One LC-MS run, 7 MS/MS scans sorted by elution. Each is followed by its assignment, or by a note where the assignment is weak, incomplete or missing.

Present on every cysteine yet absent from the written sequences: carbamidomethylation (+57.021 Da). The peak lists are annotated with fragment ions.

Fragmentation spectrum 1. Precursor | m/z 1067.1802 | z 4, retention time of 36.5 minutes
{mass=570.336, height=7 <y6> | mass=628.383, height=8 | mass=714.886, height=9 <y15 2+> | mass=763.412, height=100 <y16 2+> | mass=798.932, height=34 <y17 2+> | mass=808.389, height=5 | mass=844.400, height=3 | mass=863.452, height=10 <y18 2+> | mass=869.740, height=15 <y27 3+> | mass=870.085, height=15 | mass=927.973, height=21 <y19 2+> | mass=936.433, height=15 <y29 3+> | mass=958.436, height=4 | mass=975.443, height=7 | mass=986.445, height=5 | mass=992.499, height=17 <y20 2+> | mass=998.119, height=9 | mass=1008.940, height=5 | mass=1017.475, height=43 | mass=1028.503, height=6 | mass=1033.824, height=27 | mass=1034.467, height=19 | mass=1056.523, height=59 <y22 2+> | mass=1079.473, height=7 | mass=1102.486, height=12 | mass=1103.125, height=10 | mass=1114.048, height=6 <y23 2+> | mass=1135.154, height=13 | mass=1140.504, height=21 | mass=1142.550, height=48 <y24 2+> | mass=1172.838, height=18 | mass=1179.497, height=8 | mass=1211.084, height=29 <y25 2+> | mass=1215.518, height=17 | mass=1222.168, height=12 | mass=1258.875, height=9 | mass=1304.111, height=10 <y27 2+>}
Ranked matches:
1. YLEEDNS(ph)DES(ph)DAEGEHGDGAEEEAPPAGPRPGPEPAGLGR isolated at M+2	0.65
2. Y(ph)LEEDNS(ph)DESDAEGEHGDGAEEEAPPAGPRPGPEPAGLGR isolated at M+2	0.10
3. Y(ph)LEEDNSDES(ph)DAEGEHGDGAEEEAPPAGPRPGPEPAGLGR isolated at M+2	0.10
Same sequence; the site is what is uncertain.

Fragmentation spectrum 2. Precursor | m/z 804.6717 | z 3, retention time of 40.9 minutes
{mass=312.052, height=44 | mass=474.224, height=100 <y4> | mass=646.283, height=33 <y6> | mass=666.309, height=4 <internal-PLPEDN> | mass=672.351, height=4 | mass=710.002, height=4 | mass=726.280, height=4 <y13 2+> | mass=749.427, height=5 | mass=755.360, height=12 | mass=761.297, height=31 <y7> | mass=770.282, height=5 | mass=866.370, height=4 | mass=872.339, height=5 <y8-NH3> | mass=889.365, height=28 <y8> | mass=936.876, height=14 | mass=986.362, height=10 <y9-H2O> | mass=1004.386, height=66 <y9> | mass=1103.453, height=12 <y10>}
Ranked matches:
1. LT(ph)PLPEDNSM(ox)NVDQDGDPSDR isolated at M+1	0.60
2. LTPLPEDNS(ph)M(ox)NVDQDGDPSDR isolated at M+1	0.25
3. something unlisted	0.15
Same sequence; the site is what is uncertain.

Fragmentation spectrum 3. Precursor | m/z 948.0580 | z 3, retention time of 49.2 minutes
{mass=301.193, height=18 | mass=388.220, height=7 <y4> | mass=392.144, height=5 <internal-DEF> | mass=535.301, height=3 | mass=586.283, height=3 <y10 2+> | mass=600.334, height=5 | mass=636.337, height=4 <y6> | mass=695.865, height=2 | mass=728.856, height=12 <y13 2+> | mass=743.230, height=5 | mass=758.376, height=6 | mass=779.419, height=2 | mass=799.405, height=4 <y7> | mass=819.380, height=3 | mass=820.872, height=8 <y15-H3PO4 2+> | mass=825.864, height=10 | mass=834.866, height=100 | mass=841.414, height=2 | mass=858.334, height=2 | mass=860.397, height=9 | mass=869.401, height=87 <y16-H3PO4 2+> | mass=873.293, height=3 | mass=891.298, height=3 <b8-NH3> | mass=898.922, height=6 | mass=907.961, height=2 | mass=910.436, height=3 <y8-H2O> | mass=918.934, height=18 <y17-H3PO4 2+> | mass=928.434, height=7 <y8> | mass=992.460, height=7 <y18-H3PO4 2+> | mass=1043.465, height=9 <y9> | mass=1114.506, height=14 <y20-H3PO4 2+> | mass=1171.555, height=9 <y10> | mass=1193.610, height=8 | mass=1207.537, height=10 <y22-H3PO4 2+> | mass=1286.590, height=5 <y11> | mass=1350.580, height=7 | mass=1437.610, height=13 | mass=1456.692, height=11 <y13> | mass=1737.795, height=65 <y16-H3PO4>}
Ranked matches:
1. TNDGEDEFVPS(ph)DGLDKDEYTFSPGK	0.99

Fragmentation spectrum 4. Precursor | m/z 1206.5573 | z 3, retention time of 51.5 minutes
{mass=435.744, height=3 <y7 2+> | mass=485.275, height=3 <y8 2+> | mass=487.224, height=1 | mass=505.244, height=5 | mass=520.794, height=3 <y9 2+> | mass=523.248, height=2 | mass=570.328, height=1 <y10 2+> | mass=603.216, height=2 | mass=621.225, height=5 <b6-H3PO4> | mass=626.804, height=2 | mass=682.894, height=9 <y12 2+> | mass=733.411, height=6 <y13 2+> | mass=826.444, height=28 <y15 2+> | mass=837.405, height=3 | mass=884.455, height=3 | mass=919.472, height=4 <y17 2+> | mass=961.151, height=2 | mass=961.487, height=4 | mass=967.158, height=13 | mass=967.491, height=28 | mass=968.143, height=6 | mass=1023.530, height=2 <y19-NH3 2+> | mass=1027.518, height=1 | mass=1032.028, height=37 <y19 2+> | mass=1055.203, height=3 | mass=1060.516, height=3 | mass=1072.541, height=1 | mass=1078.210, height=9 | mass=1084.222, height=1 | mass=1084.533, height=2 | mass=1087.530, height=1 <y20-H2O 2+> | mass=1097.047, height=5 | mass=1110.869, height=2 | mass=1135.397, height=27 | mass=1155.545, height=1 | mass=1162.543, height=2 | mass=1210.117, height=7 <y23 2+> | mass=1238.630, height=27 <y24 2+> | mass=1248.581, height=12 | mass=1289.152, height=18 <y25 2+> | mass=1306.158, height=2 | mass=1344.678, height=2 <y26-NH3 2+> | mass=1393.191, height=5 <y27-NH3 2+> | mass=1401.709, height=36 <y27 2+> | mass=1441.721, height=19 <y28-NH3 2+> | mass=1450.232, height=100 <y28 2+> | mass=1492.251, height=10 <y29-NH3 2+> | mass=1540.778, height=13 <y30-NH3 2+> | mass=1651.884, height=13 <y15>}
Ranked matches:
1. T(ph)AS(ph)TPTPPQTGGGLEPQAN(deam)GETPQVAVIVRPDDR	0.90

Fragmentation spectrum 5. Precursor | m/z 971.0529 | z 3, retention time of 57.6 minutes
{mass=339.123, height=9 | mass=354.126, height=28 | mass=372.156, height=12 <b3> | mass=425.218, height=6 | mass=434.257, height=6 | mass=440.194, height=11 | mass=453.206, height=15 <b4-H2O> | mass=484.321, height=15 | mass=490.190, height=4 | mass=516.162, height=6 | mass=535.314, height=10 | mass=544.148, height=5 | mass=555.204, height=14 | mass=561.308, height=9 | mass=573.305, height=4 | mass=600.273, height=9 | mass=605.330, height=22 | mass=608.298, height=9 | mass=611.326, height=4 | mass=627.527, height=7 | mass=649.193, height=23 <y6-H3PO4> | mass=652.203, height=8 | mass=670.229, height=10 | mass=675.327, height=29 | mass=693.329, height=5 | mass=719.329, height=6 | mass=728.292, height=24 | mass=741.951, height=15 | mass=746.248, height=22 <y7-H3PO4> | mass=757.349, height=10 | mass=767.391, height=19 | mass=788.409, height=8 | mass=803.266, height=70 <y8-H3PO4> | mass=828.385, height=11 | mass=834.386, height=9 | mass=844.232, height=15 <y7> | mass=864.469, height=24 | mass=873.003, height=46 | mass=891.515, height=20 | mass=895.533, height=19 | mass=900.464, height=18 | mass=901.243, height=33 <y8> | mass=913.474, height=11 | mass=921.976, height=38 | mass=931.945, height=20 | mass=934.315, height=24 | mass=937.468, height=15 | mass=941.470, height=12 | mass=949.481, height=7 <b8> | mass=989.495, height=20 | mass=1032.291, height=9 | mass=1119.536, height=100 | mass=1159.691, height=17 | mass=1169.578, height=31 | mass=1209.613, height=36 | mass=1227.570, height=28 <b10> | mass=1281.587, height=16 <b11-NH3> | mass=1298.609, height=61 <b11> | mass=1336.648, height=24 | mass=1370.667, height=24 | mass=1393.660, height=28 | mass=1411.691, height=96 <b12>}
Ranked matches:
1. ENQVVELHYDAICQYM(ox)GPS(ph)DTDDD isolated at M+1	0.60
2. ENQVVELHYDAICQYM(ox)GPSDT(ph)DDD isolated at M+1	0.30
Same sequence; the site is what is uncertain.

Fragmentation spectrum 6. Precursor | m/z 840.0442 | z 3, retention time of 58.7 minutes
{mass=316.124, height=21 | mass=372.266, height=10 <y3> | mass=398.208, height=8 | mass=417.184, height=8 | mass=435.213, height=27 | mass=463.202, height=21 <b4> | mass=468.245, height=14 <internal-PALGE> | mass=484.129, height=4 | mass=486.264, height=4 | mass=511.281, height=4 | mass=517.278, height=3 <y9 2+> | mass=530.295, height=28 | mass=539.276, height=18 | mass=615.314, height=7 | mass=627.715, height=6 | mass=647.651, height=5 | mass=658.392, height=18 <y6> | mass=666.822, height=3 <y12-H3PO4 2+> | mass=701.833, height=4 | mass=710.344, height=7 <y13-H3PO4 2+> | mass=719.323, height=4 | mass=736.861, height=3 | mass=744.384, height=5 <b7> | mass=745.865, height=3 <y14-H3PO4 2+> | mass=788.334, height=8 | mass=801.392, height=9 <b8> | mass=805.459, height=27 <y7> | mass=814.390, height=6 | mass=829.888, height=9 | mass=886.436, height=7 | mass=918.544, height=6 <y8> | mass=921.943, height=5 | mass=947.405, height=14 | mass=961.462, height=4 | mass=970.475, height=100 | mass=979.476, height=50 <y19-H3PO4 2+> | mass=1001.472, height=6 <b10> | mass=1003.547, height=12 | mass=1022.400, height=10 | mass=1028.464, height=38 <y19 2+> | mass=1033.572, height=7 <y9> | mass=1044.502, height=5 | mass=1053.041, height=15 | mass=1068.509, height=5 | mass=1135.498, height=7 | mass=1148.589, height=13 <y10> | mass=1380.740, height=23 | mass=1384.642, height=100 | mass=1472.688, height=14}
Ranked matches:
1. SPMFPALGEASS(ph)DDDLFQSAKPK	0.75
2. SPMFPALGEAS(ph)SDDDLFQSAKPK	0.25
Same sequence; the site is what is uncertain.

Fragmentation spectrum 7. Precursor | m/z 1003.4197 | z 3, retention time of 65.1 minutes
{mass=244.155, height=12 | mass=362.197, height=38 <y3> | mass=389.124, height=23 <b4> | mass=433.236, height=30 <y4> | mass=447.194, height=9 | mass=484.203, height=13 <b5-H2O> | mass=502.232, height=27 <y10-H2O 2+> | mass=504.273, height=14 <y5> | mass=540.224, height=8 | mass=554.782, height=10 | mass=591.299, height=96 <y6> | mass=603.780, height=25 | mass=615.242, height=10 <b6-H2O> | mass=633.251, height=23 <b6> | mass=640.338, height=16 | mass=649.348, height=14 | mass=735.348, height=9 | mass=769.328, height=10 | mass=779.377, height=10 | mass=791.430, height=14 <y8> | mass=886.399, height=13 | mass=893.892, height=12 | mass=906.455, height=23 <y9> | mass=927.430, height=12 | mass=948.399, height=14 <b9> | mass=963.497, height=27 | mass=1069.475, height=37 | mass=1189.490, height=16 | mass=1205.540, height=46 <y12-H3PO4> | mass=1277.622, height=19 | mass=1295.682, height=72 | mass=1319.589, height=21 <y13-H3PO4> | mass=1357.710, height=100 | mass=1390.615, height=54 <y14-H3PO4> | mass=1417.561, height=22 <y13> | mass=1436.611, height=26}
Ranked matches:
1. SADDLMSIDLAEQMANDS(ph)DDSISAATNK	0.85
2. something unlisted	0.15

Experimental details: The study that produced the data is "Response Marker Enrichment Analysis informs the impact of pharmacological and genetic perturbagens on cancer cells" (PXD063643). Material from Homo sapiens was analysed. Conditions of this sample: strain: P31/FUJ; material: acute myeloid leukaemia cell line cells; health: acute myeloid leukaemia; treatment: cytarabine; dose: 2 µM; time: 2 h; extract: phosphopeptide enrichment (TiO2). Digested with trypsin. Mass spectrometer: Q Exactive.